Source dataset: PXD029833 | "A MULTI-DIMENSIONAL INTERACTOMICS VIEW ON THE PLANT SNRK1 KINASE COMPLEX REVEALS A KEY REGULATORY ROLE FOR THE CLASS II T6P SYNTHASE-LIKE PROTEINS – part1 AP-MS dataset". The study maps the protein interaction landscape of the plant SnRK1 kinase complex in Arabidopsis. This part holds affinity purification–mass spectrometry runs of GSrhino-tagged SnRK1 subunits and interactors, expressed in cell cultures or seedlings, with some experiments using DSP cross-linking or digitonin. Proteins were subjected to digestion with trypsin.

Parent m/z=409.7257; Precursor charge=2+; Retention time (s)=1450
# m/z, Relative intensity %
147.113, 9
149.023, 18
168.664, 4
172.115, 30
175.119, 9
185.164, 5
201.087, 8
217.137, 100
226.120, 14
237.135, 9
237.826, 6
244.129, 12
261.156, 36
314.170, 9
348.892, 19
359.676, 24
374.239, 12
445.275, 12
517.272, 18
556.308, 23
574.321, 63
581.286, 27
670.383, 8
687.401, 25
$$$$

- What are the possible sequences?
  MIEALNK
Confidence: 99%

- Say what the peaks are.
  y1 147.113
y2 261.156
y3 374.239
y4 445.275
y5 574.321
y6 687.401
y2-NH3 244.129
y5-H2O 556.308
y6-NH3 670.383
a2 217.137
internal-EA 201.087
internal-IEA 314.170

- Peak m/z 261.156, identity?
  The ion at m/z 261.156 is y2, corresponding to the last 2 residues (NK), charge 1+.